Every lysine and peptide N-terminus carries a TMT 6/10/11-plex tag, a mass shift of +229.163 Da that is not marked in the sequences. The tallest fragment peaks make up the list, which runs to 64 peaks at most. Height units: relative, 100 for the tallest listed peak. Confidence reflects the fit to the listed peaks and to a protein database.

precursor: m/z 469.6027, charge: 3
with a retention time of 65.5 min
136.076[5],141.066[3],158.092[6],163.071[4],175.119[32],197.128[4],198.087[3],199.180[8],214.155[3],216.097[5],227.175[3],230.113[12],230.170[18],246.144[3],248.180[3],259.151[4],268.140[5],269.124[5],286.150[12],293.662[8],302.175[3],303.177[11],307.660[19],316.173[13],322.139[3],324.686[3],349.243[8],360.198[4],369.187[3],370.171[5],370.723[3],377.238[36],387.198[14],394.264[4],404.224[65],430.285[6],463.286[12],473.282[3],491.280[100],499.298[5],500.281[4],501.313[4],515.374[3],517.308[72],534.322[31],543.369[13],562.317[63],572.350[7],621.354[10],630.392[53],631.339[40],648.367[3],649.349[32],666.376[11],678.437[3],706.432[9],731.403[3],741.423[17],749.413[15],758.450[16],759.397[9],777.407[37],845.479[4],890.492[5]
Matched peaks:
mz,ion
491.280,b2
517.308,y4
404.224,y3
562.317,b3
630.392,y5
631.339,b4-H2O
777.407,b5
377.238,b1
175.119,y1
649.349,b4
534.322,a3
230.170,whole tag
741.423,y6-NH3
758.450,y6
749.413,a5
387.198,y3-NH3
463.286,a2
286.150,y2-NH3
230.113,internal TQ
303.177,y2
621.354,a4
759.397,b5-H2O
349.243,a1
199.180,internal LI-CO
158.092,y1-NH3
216.097,internal SQ
890.492,b6
499.298,y4-H2O
500.281,y4-NH3
845.479,y7
198.087,internal SQ-H2O
370.723,y6-H2O²⁺
227.175,internal LI
Proposed sequence: FNASQLITQR 0.99
Modified residues: only the fixed ones | Monoisotopic mass: 1405.7881 Da | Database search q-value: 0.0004 | Measured neutral mass: 1405.786 Da | Order not shown by the fragments: none

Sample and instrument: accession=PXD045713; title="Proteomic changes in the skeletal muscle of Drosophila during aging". The origin of the sample is Drosophila melanogaster. The sample: run type: fraction series; strain: w1118; material: thorax (skeletal muscle), male; mixed conditions: age 1 week and 8 weeks; fraction: 5. Peptides were produced with trypsin as the protease. MS2 spectra: HCD, acquired on Orbitrap Fusion.